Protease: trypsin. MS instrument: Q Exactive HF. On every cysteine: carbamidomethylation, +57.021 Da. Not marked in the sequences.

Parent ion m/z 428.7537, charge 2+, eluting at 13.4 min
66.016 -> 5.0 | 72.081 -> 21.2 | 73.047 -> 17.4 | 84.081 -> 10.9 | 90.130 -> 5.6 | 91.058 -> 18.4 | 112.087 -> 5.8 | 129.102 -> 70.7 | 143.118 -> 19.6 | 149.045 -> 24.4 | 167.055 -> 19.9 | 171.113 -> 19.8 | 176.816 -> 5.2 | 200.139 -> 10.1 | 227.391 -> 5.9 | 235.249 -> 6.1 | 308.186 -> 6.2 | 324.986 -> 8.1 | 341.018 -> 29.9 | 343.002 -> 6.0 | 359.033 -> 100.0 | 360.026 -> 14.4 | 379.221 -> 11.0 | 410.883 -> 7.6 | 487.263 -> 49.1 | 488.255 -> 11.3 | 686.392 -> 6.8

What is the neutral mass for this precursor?
Applying (m/z − 1.00728) × 2 yields 855.493 Da.

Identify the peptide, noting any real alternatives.
1) VAAKPQSR, probability 0.98

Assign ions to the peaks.
| m/z | ion |
|---|---|
| 72.08 | immonium V |
| 84.08 | immonium K-NH3 |
| 112.09 | immonium R-NH3 |
| 143.12 | a2 |
| 171.11 | b2 |
| 308.19 | y5++ |
| 379.22 | y7++ |
| 487.26 | y4 |
| 686.39 | y6 |